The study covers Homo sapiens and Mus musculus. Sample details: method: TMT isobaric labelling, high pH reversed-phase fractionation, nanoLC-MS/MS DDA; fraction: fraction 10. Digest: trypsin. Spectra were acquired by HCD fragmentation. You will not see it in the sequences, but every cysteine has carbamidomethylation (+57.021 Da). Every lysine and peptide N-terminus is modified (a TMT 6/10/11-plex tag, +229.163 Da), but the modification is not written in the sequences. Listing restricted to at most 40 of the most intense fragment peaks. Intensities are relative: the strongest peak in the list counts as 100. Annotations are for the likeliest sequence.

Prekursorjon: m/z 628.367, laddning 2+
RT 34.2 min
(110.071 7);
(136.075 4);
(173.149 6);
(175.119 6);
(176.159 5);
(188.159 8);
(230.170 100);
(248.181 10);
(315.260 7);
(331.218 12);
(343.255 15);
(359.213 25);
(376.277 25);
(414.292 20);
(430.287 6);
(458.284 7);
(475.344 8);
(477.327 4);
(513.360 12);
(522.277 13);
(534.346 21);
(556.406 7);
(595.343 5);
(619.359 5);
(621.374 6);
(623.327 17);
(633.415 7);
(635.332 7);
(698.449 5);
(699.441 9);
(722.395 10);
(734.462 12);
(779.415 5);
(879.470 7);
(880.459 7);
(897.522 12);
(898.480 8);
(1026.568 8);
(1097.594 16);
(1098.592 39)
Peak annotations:
mz,ion
376.277,y1
477.327,y2
534.346,y3
633.415,y4
734.462,y5
897.522,y6
359.213,b1
522.277,b2
623.327,b3
722.395,b4
779.415,b5
880.459,b6
331.218,a1
619.359,parent-H2O 2+
136.075,imm. Y
230.170,intact tag
Best match: EYTVGTK [0.99]
PTMs: only the fixed ones | Formula: C51[13C]8H96N10[15N]2O17 | Bonds covered: 6 of 6